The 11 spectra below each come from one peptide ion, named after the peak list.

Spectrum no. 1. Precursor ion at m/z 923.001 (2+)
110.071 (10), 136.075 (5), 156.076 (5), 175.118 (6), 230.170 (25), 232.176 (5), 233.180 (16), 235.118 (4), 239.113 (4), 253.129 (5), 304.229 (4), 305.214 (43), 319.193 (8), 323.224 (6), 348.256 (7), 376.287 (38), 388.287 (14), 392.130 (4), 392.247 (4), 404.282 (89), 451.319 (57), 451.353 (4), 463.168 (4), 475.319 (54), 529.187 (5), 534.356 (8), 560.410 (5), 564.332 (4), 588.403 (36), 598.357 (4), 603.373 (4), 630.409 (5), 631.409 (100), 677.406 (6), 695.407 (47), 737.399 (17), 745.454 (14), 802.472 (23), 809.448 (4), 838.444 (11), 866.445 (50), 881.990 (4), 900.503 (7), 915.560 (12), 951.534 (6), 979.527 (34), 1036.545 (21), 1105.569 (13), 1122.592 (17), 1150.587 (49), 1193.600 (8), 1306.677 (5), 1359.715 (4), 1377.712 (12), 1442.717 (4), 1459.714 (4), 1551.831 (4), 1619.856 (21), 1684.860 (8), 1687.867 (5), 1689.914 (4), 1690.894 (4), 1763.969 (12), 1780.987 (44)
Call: [+304.2071]-VALC[+45.9877]ELGNPM[+15.9949]K[+304.2071]
Probability correct: 90%
Neutral mass: 1843.987 Da
Assigned peaks: y1 451.319 | y2 598.357 | y3 695.407 | y4 809.448 | b1 404.282 | b2 475.319 | b3 588.403 | b4 737.399 | b5 866.445 | b6 979.527 | b7 1036.545 | b8 1150.587 | y2-CH4SO 534.356 | y3-CH4SO 631.409 | y4-CH4SO 745.454 | y5-CH4SO 802.472 | y6-CH4SO 915.560 | y8-CH4SO 1193.600 | y9-CH4SO 1306.677 | y10-CH4SO 1377.712 | a1 376.287 | a3 560.410 | a5 838.444 | a6 951.534 | a8 1122.592 | internal-LC[+45.9877]E 392.130 | internal-ALC[+45.9877]E 463.168 | cleaved tag 305.214

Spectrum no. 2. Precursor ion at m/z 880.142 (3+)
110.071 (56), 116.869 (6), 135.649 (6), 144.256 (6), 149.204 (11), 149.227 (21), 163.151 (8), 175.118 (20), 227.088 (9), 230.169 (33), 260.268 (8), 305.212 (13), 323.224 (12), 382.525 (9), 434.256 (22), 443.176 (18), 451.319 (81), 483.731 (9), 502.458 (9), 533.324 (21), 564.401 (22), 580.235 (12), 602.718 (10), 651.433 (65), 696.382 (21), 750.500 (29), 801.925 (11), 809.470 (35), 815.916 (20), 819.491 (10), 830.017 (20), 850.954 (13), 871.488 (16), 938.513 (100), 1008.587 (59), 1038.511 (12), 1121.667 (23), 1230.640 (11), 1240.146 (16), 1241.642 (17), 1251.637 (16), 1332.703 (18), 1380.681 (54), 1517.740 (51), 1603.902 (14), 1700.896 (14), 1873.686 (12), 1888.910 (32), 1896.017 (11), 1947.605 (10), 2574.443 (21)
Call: [TMTpro]-EVYLEPSEEHIEEVSLK[TMTpro]
Probability correct: 99%
Chemical formula: C106[13C]14H190N22[15N]4O39; Backbone bonds with an ion: 13 of 16; Neutral mass: 2637.404 Da
Assigned peaks: y1 451.319 | y2 564.401 | y3 651.433 | y4 750.500 | y6 1008.587 | y7 1121.667 | y12 1700.896 | y12++ 850.954 | b1 434.256 | b2 533.324 | b3 696.382 | b4 809.470 | b5 938.513 | b8 1251.637 | b9 1380.681 | b10 1517.740 | b11++ 815.916 | b13 1888.910 | internal-EPSE 443.176 | internal-PSEEH 580.235 | immonium H 110.071 | cleaved tag 305.212

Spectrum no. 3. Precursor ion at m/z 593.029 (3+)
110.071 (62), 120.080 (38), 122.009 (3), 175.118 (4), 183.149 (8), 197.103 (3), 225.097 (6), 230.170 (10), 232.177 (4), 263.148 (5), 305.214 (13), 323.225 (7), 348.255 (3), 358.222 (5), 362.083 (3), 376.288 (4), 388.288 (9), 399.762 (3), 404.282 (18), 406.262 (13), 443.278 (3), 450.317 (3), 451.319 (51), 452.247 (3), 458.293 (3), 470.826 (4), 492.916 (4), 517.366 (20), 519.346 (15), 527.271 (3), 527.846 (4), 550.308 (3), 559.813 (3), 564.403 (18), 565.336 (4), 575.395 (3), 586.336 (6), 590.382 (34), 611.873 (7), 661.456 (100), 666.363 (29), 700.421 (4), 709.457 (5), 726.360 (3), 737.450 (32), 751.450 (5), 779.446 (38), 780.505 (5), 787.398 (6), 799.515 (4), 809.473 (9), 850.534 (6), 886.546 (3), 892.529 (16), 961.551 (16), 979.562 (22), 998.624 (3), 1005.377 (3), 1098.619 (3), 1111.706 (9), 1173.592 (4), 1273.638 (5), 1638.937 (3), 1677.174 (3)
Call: [+304.2071]-VIC[+45.9877]ILSHPIK[+304.2071]
Probability correct: 90%
Neutral mass: 1776.065 Da
Assigned peaks: y1 451.319 | y2 564.403 | y3 661.456 | y4++ 399.762 | y5++ 443.278 | y6 998.624 | y7 1111.706 | b1 404.282 | b2 517.366 | b3 666.363 | b4 779.446 | b5 892.529 | b6 979.562 | y4-H2O 780.505 | b6-H2O 961.551 | b7-H2O 1098.619 | a1 376.288 | a4 751.450 | internal-SH-CO 197.103 | internal-SH 225.097 | immonium H 110.071 | cleaved tag 305.214

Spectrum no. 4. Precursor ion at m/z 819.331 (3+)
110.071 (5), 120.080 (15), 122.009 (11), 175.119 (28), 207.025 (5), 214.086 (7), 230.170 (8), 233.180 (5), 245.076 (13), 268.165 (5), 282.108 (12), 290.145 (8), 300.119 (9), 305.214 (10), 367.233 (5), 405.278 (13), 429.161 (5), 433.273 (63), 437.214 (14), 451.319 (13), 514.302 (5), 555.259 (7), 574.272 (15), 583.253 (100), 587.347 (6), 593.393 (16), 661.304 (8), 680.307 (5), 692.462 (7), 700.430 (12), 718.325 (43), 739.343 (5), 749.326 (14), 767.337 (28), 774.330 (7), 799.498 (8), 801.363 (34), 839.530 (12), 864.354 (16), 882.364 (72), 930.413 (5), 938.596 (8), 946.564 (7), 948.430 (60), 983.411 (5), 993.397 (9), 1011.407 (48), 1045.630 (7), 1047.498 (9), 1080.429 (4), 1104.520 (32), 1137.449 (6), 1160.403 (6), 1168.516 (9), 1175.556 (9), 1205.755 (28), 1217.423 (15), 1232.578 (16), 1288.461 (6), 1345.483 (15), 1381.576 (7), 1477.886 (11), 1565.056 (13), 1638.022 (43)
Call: [+304.2071]-EC[+45.9877]PSDEC[+45.9877]GAGVFM[+15.9949]GSHFDR
Probability correct: 90%
Neutral mass: 2454.971 Da
Assigned peaks: y1 175.119 | y2 290.145 | y3 437.214 | y4 574.272 | y5 661.304 | y6 718.325 | y10 1168.516 | b2 583.253 | b3 680.307 | b4 767.337 | b5 882.364 | b6 1011.407 | b7 1160.403 | b8 1217.423 | b9 1288.461 | b10 1345.483 | y7-CH4SO 801.363 | y8-CH4SO 948.430 | y9-CH4SO 1047.498 | y10-CH4SO 1104.520 | y11-CH4SO 1175.556 | y12-CH4SO 1232.578 | y13-CH4SO 1381.576 | b4-H2O 749.326 | b5-H2O 864.354 | b6-H2O 993.397 | a2 555.259 | a4 739.343 | a6 983.411 | internal-C[+45.9877]G 207.025 | internal-DE 245.076 | internal-PSD-H2O 282.108 | internal-PSD 300.119 | internal-PSDE 429.161 | immonium H 110.071 | immonium F 120.080 | cleaved tag 305.214

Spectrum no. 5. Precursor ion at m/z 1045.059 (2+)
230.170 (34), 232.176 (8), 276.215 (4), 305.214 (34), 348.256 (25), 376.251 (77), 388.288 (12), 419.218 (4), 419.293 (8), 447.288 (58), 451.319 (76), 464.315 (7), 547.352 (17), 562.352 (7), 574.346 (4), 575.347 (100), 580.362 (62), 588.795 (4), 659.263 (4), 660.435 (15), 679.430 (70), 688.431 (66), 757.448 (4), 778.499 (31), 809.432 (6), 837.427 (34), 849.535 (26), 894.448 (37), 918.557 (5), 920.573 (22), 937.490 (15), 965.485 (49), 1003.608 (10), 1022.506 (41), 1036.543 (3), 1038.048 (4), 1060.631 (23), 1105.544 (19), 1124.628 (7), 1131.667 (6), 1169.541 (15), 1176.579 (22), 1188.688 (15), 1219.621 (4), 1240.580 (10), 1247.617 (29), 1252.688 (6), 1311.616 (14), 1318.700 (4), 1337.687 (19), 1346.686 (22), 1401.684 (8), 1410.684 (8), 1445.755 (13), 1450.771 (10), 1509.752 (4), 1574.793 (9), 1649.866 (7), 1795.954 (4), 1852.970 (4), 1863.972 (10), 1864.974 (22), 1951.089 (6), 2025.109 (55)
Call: [+304.2071]-AAQLC[+45.9877]GAGM[+15.9949]AAVVEK[+304.2071]
Probability correct: 90%
Neutral mass: 2088.103 Da
Assigned peaks: y1 451.319 | y2 580.362 | y3 679.430 | y4 778.499 | y5 849.535 | y6 920.573 | y8 1124.628 | y10 1252.688 | y11 1401.684 | b1 376.251 | b2 447.288 | b3 575.347 | b4 688.431 | b5 837.427 | b6 894.448 | b7 965.485 | b8 1022.506 | b9 1169.541 | b10 1240.580 | b11 1311.616 | b12 1410.684 | b13 1509.752 | y2-H2O 562.352 | y7-CH4SO 1003.608 | y8-CH4SO 1060.631 | y9-CH4SO 1131.667 | y10-CH4SO 1188.688 | y11-CH4SO 1337.687 | y12-CH4SO 1450.771 | y14-CH4SO 1649.866 | b9-CH4SO 1105.544 | b10-CH4SO 1176.579 | b11-CH4SO 1247.617 | b12-CH4SO 1346.686 | b13-CH4SO 1445.755 | b14-CH4SO 1574.793 | a1 348.256 | a2 419.293 | a3 547.352 | a4 660.435 | a5 809.432 | a7 937.490 | prec-NH3++ 1036.543 | cleaved tag 305.214

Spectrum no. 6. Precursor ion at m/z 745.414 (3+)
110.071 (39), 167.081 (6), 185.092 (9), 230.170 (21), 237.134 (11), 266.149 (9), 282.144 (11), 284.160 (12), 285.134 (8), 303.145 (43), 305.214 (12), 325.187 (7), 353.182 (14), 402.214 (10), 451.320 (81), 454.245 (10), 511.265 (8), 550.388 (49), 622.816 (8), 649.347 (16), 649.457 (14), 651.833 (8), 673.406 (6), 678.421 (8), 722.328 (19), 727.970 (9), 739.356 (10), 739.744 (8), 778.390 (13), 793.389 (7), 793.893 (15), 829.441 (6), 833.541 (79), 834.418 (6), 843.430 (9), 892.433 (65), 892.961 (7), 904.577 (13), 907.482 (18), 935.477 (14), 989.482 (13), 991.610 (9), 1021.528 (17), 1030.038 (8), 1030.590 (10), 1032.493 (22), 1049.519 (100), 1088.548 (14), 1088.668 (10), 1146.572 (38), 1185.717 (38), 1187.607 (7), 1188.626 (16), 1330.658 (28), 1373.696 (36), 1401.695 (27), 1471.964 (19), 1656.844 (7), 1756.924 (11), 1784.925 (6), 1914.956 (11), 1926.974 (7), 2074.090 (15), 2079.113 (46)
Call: [+304.2071]-C[+45.9877]REPVNPPSAPSVVK[+304.2071]
Probability correct: 90%
Neutral mass: 2233.220 Da
Assigned peaks: y1 451.320 | y2 550.388 | y3 649.457 | y5 833.541 | y6 904.577 | y7 991.610 | y8 1088.668 | y9 1185.717 | b3 739.356 | b5 935.477 | b6 1049.519 | b7 1146.572 | b9 1330.658 | b10 1401.695 | b12++ 793.389 | b3-NH3 722.328 | b6-NH3 1032.493 | b13-NH3++ 834.418 | a5 907.482 | a6 1021.528 | a10 1373.696 | prec-NH3+++ 739.744 | internal-PS-H2O 167.081 | internal-PS 185.092 | internal-PSV-H2O 266.149 | internal-PPS 282.144 | internal-PSV 284.160 | internal-PPSA 353.182 | cleaved tag 305.214

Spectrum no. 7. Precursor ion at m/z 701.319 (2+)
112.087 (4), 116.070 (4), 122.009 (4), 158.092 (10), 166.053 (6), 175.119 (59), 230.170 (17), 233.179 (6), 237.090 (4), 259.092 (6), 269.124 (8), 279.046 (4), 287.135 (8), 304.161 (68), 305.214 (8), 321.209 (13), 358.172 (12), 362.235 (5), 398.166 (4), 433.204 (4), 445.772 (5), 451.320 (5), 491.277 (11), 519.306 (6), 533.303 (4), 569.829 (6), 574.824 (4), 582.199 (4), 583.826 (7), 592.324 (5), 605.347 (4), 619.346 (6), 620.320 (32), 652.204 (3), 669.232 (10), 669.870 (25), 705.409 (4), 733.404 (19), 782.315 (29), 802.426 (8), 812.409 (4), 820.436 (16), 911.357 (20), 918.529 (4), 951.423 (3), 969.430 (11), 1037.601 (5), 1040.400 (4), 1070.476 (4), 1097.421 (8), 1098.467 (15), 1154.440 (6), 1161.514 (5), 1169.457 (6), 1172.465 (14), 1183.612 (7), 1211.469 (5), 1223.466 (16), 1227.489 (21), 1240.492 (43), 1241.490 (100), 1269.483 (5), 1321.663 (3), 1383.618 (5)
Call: [+304.2071]-GEELSC[+45.9877]EER
Probability correct: 90%
Neutral mass: 1400.623 Da
Assigned peaks: y1 175.119 | y2 304.161 | y3 433.204 | y4 582.199 | y5 669.232 | y6 782.315 | y7 911.357 | y8 1040.400 | b1 362.235 | b2 491.277 | b3 620.320 | b4 733.404 | b5 820.436 | b6 969.430 | b7 1098.467 | y1-NH3 158.092 | y2-NH3 287.135 | y5-NH3 652.204 | b5-H2O 802.426 | b6-H2O 951.423 | a3 592.324 | a4 705.409 | a7 1070.476 | internal-EE 259.092 | internal-C[+45.9877]E 279.046 | immonium R-NH3 112.087 | cleaved tag 305.214

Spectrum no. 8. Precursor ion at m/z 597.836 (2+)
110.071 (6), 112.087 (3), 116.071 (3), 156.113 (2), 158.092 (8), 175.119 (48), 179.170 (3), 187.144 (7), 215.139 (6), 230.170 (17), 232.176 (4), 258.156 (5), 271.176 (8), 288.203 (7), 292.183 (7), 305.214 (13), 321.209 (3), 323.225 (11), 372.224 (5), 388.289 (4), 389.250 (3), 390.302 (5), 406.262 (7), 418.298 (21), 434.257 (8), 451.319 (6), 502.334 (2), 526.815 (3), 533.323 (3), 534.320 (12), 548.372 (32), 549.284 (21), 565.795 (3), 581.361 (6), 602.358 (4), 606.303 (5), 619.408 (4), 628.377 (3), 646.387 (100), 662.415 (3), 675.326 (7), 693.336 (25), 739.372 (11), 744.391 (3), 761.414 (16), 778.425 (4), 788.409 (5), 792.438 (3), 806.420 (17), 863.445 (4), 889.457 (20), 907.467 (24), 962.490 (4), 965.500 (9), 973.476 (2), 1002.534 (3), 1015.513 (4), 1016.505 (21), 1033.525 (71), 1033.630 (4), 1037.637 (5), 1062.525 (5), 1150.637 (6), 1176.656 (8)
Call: [TMTpro]-EDGSLTIR
Probability correct: 99%
Chemical formula: C44[13C]7H88N12[15N]2O18; Backbone bonds with an ion: 7 of 7; Neutral mass: 1193.657 Da
Assigned peaks: y1 175.119 | y2 288.203 | y3 389.250 | y4 502.334 | y6 646.387 | y7 761.414 | b1 434.257 | b2 549.284 | b3 606.303 | b4 693.336 | b5 806.420 | b6 907.467 | y1-NH3 158.092 | y2-NH3 271.176 | y3-NH3 372.224 | y6-H2O 628.377 | y7-NH3 744.391 | b4-H2O 675.326 | b5-H2O 788.409 | b6-H2O 889.457 | b7-H2O 1002.534 | a1 406.262 | a5 778.425 | internal-LT-CO 187.144 | internal-LT 215.139 | immonium R-NH3 112.087 | cleaved tag 305.214

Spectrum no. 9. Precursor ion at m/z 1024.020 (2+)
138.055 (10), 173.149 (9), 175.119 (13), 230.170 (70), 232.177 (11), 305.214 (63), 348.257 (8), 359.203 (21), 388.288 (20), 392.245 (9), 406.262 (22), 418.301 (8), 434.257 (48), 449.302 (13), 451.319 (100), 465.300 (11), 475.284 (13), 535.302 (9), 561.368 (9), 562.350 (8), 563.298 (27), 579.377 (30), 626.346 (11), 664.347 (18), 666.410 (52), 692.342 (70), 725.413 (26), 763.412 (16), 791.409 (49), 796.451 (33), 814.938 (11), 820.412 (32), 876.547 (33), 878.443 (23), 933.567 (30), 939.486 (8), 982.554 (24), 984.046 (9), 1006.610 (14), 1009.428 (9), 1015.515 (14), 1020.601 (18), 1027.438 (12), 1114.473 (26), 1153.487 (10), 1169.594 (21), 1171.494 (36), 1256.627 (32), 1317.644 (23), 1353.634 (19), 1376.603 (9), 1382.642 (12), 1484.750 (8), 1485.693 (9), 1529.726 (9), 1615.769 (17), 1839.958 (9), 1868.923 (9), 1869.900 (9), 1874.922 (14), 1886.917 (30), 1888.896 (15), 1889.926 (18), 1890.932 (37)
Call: [+304.2071]-EEEVSC[+45.9877]SGPLSQK[+304.2071]
Probability correct: 90%
Neutral mass: 2046.025 Da
Assigned peaks: y1 451.319 | y2 579.377 | y3 666.410 | y5 876.547 | y6 933.567 | y7 1020.601 | y8 1169.594 | y9 1256.627 | y11 1484.750 | b1 434.257 | b2 563.298 | b3 692.342 | b4 791.409 | b5 878.443 | b6 1027.438 | b7 1114.473 | b8 1171.494 | y2-H2O 561.368 | y2-NH3 562.350 | b6-H2O 1009.428 | b8-H2O 1153.487 | a1 406.262 | a2 535.302 | a3 664.347 | a4 763.412 | prec-NH3++ 1015.515 | cleaved tag 305.214

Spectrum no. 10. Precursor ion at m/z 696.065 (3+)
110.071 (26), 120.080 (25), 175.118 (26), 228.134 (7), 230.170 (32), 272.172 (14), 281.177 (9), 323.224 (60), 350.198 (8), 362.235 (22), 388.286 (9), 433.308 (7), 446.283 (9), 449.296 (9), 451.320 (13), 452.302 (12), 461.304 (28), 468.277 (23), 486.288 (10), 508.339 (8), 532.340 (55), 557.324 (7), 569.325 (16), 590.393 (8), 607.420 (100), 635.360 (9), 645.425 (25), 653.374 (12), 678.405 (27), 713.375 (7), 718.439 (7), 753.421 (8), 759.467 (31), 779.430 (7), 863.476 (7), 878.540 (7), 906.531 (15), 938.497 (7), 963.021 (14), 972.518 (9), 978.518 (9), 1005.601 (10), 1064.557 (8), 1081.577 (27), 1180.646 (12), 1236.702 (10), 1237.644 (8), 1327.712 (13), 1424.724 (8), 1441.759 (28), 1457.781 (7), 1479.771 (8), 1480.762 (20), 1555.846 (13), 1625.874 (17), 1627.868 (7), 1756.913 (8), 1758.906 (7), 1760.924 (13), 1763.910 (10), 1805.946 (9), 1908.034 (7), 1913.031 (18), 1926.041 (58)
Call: [TMTpro]-GVAINFVTEEDK[TMTpro]R
Probability correct: 99%
Chemical formula: C80[13C]14H154N20[15N]4O28; Backbone bonds with an ion: 9 of 12; Neutral mass: 2085.173 Da
Assigned peaks: y1 175.118 | y2 607.420 | y6 1081.577 | y7 1180.646 | y8 1327.712 | y9 1441.759 | y11 1625.874 | b1 362.235 | b2 461.304 | b3 532.340 | b4 645.425 | b5 759.467 | b6 906.531 | b7 1005.601 | b11 1479.771 | y2-NH3 590.393 | y6-NH3 1064.557 | y9-NH3 1424.724 | a2 433.308 | a6 878.540 | internal-IN 228.134 | immonium F 120.080

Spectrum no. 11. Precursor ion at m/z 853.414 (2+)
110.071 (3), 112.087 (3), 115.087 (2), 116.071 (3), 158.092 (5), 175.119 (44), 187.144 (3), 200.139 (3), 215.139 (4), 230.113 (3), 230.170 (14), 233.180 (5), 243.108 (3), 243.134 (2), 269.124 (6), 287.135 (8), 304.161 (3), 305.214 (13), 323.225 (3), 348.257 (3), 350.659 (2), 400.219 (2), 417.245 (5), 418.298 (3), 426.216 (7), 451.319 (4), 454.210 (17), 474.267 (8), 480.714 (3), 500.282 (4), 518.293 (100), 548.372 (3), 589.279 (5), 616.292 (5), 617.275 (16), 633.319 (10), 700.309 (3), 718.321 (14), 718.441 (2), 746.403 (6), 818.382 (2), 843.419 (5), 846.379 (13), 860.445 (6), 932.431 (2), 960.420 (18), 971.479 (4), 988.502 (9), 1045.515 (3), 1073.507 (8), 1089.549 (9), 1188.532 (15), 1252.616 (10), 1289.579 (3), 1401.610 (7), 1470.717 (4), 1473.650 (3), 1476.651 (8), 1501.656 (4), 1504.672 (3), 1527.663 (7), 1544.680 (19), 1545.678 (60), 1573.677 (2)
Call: [+304.2071]-C[+45.9877]YTQNIDTLER
Probability correct: 90%
Neutral mass: 1704.813 Da
Assigned peaks: y1 175.119 | y2 304.161 | y3 417.245 | y4 518.293 | y5 633.319 | y6 746.403 | y7 860.445 | y8 988.502 | y9 1089.549 | y10 1252.616 | b1 454.210 | b2 617.275 | b3 718.321 | b4 846.379 | b5 960.420 | b6 1073.507 | b7 1188.532 | b8 1289.579 | y1-NH3 158.092 | y2-NH3 287.135 | y3-NH3 400.219 | y4-H2O 500.282 | y5-NH3 616.292 | y7-NH3 843.419 | y8-NH3 971.479 | b3-H2O 700.309 | a1 426.216 | a2 589.279 | a4 818.382 | a5 932.431 | a6 1045.515 | internal-TL-CO 187.144 | internal-TL 215.139 | internal-TQ 230.113 | internal-QN 243.108 | internal-LE 243.134 | immonium R-NH3 112.087 | cleaved tag 305.214

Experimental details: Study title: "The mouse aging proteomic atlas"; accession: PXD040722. The sample was prepared from Mus musculus. The proteins had been digested by trypsin. The mass spectrometer was Orbitrap Fusion Lumos.